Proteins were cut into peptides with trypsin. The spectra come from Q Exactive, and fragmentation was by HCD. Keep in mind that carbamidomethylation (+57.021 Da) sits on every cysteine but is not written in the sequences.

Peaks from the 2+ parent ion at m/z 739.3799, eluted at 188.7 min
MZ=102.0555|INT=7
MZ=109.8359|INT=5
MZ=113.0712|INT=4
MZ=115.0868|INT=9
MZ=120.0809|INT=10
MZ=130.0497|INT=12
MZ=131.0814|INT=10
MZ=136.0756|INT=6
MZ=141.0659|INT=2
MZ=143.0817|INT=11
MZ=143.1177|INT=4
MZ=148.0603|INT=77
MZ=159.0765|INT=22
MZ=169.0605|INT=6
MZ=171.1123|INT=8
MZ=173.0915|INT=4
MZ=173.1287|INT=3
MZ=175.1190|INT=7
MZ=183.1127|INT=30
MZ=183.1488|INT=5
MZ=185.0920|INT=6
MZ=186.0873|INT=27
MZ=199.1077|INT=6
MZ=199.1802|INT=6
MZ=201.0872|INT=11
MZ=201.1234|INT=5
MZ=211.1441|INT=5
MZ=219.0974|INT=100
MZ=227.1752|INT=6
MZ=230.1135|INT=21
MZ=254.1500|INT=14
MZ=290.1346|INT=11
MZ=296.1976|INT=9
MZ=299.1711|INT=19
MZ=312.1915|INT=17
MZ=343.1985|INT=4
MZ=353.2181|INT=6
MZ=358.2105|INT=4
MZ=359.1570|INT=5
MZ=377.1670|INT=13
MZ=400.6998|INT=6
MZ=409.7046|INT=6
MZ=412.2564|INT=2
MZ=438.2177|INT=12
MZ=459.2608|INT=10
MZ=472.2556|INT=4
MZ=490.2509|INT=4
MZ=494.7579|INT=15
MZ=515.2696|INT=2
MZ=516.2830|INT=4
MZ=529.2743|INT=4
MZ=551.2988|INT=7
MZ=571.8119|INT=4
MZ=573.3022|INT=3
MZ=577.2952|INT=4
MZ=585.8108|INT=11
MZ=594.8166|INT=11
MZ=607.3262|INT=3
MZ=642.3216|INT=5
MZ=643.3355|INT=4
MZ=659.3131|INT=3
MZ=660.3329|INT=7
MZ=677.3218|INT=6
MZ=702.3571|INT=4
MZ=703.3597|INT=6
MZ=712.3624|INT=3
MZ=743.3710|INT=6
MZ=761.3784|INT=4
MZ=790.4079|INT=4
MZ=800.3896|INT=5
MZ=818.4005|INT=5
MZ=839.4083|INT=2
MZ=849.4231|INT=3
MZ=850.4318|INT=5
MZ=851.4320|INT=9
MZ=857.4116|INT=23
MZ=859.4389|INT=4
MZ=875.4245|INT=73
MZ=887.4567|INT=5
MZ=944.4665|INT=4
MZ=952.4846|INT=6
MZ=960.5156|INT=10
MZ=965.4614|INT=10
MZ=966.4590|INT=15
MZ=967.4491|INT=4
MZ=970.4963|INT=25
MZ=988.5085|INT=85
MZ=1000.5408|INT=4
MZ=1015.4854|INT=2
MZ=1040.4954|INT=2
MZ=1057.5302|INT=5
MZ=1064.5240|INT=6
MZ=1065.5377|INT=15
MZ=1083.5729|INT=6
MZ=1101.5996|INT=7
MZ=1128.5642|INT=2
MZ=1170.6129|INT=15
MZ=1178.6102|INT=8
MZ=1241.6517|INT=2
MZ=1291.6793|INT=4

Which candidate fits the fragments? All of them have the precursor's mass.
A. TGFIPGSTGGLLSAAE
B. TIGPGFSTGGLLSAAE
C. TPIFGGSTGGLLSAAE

The peptide is TPIFGGSTGGLLSAAE (C). Ion types: b and y; matched: 14 for A, 12 for B and 16 for C.

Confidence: 0.99
Peak annotations:
| m/z | ion |
|---|---|
| 148.0603 | y1 |
| 219.0974 | y2 |
| 290.1346 | y3 |
| 377.1670 | y4 |
| 490.2509 | y5 |
| 199.1077 | b2 |
| 312.1915 | b3 |
| 459.2608 | b4 |
| 516.2830 | b5 |
| 573.3022 | b6 |
| 660.3329 | b7 |
| 761.3784 | b8 |
| 818.4005 | b9 |
| 875.4245 | b10 |
| 988.5085 | b11 |
| 1101.5996 | b12 |
| 130.0497 | y1-H2O |
| 201.0872 | y2-H2O |
| 359.1570 | y4-H2O |
| 944.4665 | y11-H2O |
| 642.3216 | b7-H2O |
| 743.3710 | b8-H2O |
| 800.3896 | b9-H2O |
| 857.4116 | b10-H2O |
| 970.4963 | b11-H2O |
| 1083.5729 | b12-H2O |
| 1170.6129 | b13-H2O |
| 1241.6517 | b14-H2O |
| 171.1123 | a2 |
| 790.4079 | a9 |
| 960.5156 | a11 |
| 115.0868 | int(AA-CO) |
| 131.0814 | int(TG-CO) |
| 141.0659 | int(TG-H2O) |
| 143.0817 | int(AA) |
| 159.0765 | int(TG) |
| 173.1287 | int(LS-CO) |
| 183.1127 | int(LS-H2O) |
| 183.1488 | int(PI-CO) |
| 199.1802 | int(LL-CO) |
| 201.1234 | int(LS) |
| 211.1441 | int(PI) |
| 227.1752 | int(LL) |
| 230.1135 | int(SAA) |
| 343.1985 | int(LSAA) |
| 358.2105 | int(PIF) |
| 472.2556 | int(PIFGG) |
| 102.0555 | E immonium |
| 120.0809 | F immonium |